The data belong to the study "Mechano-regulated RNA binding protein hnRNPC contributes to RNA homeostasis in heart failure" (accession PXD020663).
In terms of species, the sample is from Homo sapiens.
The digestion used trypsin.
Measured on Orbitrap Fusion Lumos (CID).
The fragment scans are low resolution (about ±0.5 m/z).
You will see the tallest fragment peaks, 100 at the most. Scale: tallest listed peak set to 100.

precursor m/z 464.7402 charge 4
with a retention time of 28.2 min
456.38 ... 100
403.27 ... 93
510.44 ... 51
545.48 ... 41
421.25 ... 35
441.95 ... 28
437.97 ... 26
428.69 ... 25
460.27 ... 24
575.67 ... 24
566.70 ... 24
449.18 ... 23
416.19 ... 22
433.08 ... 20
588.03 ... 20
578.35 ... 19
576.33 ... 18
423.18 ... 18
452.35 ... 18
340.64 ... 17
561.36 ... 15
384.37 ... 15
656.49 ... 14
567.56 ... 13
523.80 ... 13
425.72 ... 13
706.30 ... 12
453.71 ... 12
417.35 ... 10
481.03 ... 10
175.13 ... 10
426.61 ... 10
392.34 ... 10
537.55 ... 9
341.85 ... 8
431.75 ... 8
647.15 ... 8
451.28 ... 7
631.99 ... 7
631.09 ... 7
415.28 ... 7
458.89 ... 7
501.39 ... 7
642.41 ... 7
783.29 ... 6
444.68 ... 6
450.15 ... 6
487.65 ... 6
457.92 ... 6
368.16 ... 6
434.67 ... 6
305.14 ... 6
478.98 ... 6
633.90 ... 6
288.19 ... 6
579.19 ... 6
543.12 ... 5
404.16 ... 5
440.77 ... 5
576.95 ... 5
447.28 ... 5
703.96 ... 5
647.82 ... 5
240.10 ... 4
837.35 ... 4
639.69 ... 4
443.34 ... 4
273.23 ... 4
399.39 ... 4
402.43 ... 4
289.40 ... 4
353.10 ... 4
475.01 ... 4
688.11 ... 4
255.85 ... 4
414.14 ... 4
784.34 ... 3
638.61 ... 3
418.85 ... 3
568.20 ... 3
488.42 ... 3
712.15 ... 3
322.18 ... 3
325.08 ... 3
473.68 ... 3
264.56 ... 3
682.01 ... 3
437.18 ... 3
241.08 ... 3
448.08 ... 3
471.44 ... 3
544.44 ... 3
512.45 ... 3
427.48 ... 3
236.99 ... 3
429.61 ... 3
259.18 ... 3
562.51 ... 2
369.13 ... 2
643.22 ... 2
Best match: [+304.2071]-QEQM[+15.9949]HVTHEQIR
Assignment confidence: almost certain
Not ruled out: none close
Modifications: a TMTpro tag on the N-terminus and oxidation on M4; Theoretical neutral mass: 1854.9331 Da; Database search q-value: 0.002; Species: Homo sapiens
Peak labels: 175.13 is y1, 288.19 is y2, 416.19 is y3, 545.48 is y4, 783.29 is y6, 392.34 is y6(2+), 441.95 is y7(2+), 510.44 is y8(2+), 340.64 is y8(3+), 837.35 is b4, 537.55 is b6(2+), 588.03 is b7(2+), 656.49 is b8(2+), 481.03 is b9(3+), 523.80 is b10(3+), 460.27 is precursor-H2O(4+), 784.34 is y6 iso1